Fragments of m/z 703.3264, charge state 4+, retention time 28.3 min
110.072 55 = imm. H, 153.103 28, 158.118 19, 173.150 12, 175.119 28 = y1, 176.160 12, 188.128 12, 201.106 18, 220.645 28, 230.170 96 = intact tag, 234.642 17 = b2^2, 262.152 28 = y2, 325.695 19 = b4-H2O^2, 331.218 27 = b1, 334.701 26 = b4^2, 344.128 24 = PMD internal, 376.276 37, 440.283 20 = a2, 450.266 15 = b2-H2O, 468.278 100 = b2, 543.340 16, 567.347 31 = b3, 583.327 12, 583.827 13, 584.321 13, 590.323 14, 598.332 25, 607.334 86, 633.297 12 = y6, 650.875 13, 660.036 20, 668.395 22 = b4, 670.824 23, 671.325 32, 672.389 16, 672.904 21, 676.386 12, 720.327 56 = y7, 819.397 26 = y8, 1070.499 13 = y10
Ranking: {"(+229.16)-THVTPMDEEENEVNHVSGGQESR": "90%"}
Chemical formula: C111[13C]4H181N34[15N]O45S
Monoisotopic mass: 2809.2776 Da
Mass error: -0.4 ppm

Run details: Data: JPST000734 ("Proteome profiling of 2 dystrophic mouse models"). Species: Mus musculus. Experimental condition: strain: C57BL/6 background; material: tibialis anterior muscle; health: mixed: healthy and Duchenne muscular dystrophy models; time: 16 weeks of age; multiplexed genotypes: wild type, mdx, mdx52 (3 mice each); fraction: IEF fraction 49. Proteins were proteolysed with trypsin. The fragmentation method was HCD, and the measurements were made on Q Exactive.